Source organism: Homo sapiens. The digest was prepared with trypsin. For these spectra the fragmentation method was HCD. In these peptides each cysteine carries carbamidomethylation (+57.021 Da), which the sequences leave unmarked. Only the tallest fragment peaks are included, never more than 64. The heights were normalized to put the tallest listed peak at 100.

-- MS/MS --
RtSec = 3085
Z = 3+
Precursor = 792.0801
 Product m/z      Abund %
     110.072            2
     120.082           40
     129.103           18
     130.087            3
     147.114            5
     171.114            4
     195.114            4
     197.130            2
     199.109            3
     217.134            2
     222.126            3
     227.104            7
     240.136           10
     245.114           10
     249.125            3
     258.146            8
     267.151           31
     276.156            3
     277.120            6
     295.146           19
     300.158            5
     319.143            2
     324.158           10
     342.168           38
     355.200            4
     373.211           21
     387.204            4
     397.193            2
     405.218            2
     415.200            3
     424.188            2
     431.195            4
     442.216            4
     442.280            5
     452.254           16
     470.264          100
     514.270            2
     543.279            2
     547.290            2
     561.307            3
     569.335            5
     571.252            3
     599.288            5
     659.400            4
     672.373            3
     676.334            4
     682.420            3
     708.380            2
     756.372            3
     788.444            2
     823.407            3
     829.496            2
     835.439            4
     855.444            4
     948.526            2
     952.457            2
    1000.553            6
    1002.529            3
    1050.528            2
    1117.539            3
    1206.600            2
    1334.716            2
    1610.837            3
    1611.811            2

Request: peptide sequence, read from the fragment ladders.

The precursor appears at m/z 792.0801 with charge 3+; its neutral mass is 2373.218 Da.

The y ions, taken from the C-terminus, build up from water plus a proton (19.018):
y1 147.114: +128.096 = K
y2 276.156: +129.042 = E
y3 373.211: +97.055 = P
y4 470.264: +97.053 = P
y5 569.335: +99.071 = V
y6 682.420: +113.085 = L/I
y7 829.496: +147.076 = F
y9 1000.553: +171.057 = a gap that could be G + N
Step from the final y ion to the whole peptide (MH+): 1373.67 = a gap, left open

With a proton (1.007) as the starting point, the b ladder from the N-terminus reads:
b2 295.146: +294.139 = a mass that would fit F + F
b3 442.216: +147.070 = F
b4 571.252: +129.036 = E
b6 756.372: +185.120 = a gap that could be G + K
b7 855.444: +99.072 = V
b8 1002.529: +147.085 = F
b9 1117.539: +115.010 = D

The complement of y 1000.553 lies 257.14 from b 1117.539: a gap that could be E + K, or R + T

These singly charged ions give only part of the sequence: (294.139 Da)FE(185.120 Da)VFD(257.14 Da)(171.057 Da)FLVPPEK. Mass does not tell L from I, so L stands for either.

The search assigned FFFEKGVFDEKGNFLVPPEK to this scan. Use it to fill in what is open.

294.139: FF, 294.137 by calculation
185.120: KG, 185.116 by calculation
257.14: EK, 257.138 by calculation
171.057: GN, 171.064 by calculation
The whole peptide comes to 2373.205 Da, against 2373.218 measured.

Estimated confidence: 0.99
Peaks accounted for: y4 at 470.264; Imm-F at 120.082; a2 at 267.151; y3 at 373.211; b2 at 295.146; y1-H2O at 129.103; y4-H2O at 452.254; int PPE at 324.158; y2-H2O at 258.146; int PE at 227.104; y9 at 1000.553; int FE at 277.120; y5 at 569.335; y1 at 147.114; int FEK-H2O at 387.204; y3-H2O at 355.200; b7 at 855.444; int PP at 195.114; b3 at 442.216; b9 at 1117.539; int PE-CO at 199.109; y1-NH3 at 130.087; y6 at 682.420; b8 at 1002.529; b6 at 756.372; y2 at 276.156; int FE-CO at 249.125; b4 at 571.252; int FFE at 424.188; int GNF at 319.143; y7 at 829.496; int VP at 197.130; int FEK at 405.218